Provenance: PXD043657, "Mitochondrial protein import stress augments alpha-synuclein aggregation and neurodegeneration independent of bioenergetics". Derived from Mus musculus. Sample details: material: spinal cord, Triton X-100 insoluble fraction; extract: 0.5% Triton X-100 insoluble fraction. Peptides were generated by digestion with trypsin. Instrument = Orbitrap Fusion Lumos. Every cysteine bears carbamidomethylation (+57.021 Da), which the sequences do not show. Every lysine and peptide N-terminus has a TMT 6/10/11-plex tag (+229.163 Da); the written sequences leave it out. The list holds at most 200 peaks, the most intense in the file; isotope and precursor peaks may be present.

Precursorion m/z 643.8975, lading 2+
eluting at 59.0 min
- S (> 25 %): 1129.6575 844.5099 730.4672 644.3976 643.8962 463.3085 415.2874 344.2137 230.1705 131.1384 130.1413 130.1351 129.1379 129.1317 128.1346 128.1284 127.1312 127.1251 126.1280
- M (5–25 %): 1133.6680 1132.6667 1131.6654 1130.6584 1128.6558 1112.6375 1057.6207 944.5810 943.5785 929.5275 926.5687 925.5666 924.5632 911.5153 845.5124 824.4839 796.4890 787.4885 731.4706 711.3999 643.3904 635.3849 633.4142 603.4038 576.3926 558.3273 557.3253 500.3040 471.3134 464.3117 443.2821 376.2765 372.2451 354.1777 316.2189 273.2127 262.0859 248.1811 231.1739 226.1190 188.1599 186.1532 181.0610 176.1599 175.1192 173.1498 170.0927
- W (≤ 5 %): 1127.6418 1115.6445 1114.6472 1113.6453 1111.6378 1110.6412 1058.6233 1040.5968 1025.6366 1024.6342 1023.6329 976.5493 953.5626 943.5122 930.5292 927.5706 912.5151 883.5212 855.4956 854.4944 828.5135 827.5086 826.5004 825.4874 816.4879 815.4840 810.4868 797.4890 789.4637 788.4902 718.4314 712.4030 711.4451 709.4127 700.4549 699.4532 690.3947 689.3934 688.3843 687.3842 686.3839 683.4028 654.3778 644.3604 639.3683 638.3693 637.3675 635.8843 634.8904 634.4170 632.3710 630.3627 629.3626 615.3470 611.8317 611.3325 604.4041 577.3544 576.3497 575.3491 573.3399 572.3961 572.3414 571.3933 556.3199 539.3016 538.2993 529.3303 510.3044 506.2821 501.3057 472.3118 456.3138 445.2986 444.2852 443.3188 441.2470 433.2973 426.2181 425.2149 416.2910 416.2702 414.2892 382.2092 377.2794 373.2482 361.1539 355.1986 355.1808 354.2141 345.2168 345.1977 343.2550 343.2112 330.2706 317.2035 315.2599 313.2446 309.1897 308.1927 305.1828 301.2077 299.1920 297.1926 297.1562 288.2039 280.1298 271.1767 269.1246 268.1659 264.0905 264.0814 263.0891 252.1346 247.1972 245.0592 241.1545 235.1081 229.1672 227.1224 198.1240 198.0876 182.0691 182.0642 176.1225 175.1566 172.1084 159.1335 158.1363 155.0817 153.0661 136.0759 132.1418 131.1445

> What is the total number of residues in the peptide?
Residue count: 9.

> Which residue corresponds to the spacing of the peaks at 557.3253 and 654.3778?
The peaks are 97.0525 apart, matching proline (P) with residue mass 97.0528.

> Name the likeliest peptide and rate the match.
  NVGGPGLSK, probability 0.99

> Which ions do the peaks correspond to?
230.1705 (cleaved tag); 643.8962 (prec++); 128.1346 (reporter ion); 127.1312 (reporter ion); 130.1351 (reporter ion); 131.1384 (reporter ion); 129.1379 (reporter ion); 129.1317 (reporter ion); 130.1413 (reporter ion); 344.2137 (b1+); 127.1251 (reporter ion); 128.1284 (reporter ion); 644.3976 (prec++ isotope); 126.1280 (reporter ion); 844.5099 (y7+); 730.4672 (y5+); 463.3085 (y2+); 415.2874 (a2+); 443.2821 (b2+); 557.3253 (b4+); 376.2765 (y1+); 925.5666 (y8-H2O+); 500.3040 (b3+); 787.4885 (y6+); 943.5785 (y8+); 316.2189 (a1+); 711.3999 (b6+); 845.5124 (y7+ isotope); 824.4839 (b7+); 926.5687 (y8-H2O+ isotope); 796.4890 (a7+); 231.1739 (cleaved tag isotope); 731.4706 (y5+ isotope); 576.3926 (y3+); 635.3849 (prec-NH3++); 911.5153 (b8+); 944.5810 (y8+ isotope); 464.3117 (y2+ isotope); 558.3273 (b4+ isotope); 633.4142 (y4+); 345.2168 (b1+ isotope); 529.3303 (a4+); 788.4902 (y6+ isotope); 377.2794 (y1+ isotope); 501.3057 (b3+ isotope); 825.4874 (b7+ isotope); 444.2852 (b2+ isotope); 683.4028 (a6+); 635.8843 (prec-NH3++ isotope); 634.8904 (prec-H2O++); 416.2910 (a2+ isotope); 712.4030 (b6+ isotope); 131.1445 (reporter ion); 797.4890 (a7+ isotope); 155.0817 (GP internal); 269.1246 (GGPG internal); 654.3778 (b5+); 912.5151 (b8+ isotope); 132.1418 (reporter ion isotope); 445.2986 (y2-H2O+); 883.5212 (a8+); 927.5706 (y8-H2O+ 2nd isotope); 355.1986 (PGLS internal); 268.1659 (PGL internal); 634.4170 (y4+ isotope)

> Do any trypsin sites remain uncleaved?
The peptide contains none.